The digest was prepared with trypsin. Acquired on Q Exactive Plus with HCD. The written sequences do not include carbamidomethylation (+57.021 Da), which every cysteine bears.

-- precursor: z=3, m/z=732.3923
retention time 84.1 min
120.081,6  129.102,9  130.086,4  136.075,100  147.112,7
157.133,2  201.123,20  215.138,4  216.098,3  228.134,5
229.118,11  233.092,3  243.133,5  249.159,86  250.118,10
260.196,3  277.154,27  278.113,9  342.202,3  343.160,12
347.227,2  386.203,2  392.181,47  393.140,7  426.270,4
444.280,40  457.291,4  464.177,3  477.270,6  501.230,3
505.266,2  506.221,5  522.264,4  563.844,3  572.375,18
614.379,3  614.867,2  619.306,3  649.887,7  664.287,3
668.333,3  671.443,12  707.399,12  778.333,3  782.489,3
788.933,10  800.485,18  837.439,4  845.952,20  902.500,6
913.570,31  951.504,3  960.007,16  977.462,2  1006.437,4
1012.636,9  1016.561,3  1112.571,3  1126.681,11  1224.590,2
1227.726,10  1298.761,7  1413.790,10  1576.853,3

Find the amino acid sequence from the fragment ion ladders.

A neutral mass of 2194.155 Da follows from the precursor at m/z 732.3923 with charge 3+.

From the C-terminus, the y series, with water plus one proton (19.018) as its origin:
y1 147.112: +128.094 = K
y2 260.196: +113.084 = L/I
y3 347.227: +87.031 = S
y4 444.280: +97.053 = P
y5 572.375: +128.095 = K
y6 671.443: +99.068 = V
y7 800.485: +129.042 = E
y8 913.570: +113.085 = L/I
y9 1012.636: +99.066 = V
y10 1126.681: +114.045 = N
y11 1227.726: +101.045 = T
y12 1298.761: +71.035 = A
y13 1413.790: +115.029 = D
y14 1576.853: +163.063 = Y
Delta (MH+ - last y): 618.31 = an unread stretch

Start at 1.007 (a proton) and follow the b series from the N-terminus:
b2 277.154: +276.147 = perhaps L/I + Y (order unknown)
b3 392.181: +115.027 = D
b4 505.266: +113.085 = L/I
b5 619.306: +114.040 = N

That gives <276.147>DLNYDATNVLEVKPSLK; these steps do not settle the rest. L = Leu or Ile.

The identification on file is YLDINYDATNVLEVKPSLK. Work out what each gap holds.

276.147 Da is YL, whose residues add up to 276.147.
Total: 2194.152 Da calculated, 2194.155 Da from the precursor.

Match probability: 99%
Peak annotations: 147.112 (y1), 260.196 (y2), 347.227 (y3), 444.280 (y4), 572.375 (y5), 671.443 (y6), 800.485 (y7), 913.570 (y8), 457.291 (y8^2), 1012.636 (y9), 1126.681 (y10), 563.844 (y10^2), 1227.726 (y11), 1298.761 (y12), 649.887 (y12^2), 1413.790 (y13), 707.399 (y13^2), 1576.853 (y14), 788.933 (y14^2), 845.952 (y15^2), 902.500 (y16^2), 960.007 (y17^2), 277.154 (b2), 392.181 (b3), 505.266 (b4), 619.306 (b5), 129.102 (y1-H2O), 130.086 (y1-NH3), 426.270 (y4-H2O), 837.439 (y15-NH3^2), 249.159 (a2), 477.270 (a4), 201.123 (int(SL)), 215.138 (int(LE-CO)), 216.098 (int(TN)), 228.134 (int(IN)), 229.118 (int(LD)), 243.133 (int(LE)), 250.118 (int(NY-CO)), 278.113 (int(NY)), 342.202 (int(LDI)), 343.160 (int(DIN)), 386.203 (int(ATNV)), 393.140 (int(NYD)), 464.177 (int(NYDA)), 506.221 (int(DINY)), 136.075 (Y immonium)